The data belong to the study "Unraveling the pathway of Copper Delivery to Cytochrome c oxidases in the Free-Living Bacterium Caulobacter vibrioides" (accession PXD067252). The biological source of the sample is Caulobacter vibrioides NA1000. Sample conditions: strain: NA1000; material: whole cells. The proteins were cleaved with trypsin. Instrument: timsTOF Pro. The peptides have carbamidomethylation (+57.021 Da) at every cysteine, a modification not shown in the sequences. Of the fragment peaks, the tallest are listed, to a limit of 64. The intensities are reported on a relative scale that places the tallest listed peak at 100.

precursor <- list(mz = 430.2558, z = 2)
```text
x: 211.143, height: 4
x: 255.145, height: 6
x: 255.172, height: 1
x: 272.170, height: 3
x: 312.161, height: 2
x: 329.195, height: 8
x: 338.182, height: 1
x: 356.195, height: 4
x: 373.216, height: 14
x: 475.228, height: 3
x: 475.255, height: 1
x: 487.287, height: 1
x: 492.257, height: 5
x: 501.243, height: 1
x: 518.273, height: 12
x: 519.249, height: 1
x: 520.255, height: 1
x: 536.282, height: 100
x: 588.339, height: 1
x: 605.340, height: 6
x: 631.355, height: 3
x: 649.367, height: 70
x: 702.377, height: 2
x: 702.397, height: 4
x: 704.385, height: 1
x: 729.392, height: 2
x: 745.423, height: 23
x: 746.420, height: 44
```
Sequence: LPIYTPR [99%]
Elemental formula: C41H66N10O10
Share of listed intensity explained: 82%
Bond coverage: 5 of 6
Precursor neutral mass: 858.497 Da
Order taken from the database: P6-R7
Annotated peaks: y2 = 272.170, y3 = 373.216, y4 = 536.282, y5 = 649.367, y6 = 746.420, b2 = 211.143, b4 = 487.287, b5 = 588.339, y2-NH3 = 255.145, y3-NH3 = 356.195, y4-H2O = 518.273, y4-NH3 = 519.249, y5-H2O = 631.355, y6-NH3 = 729.392, internal-PIYT = 475.255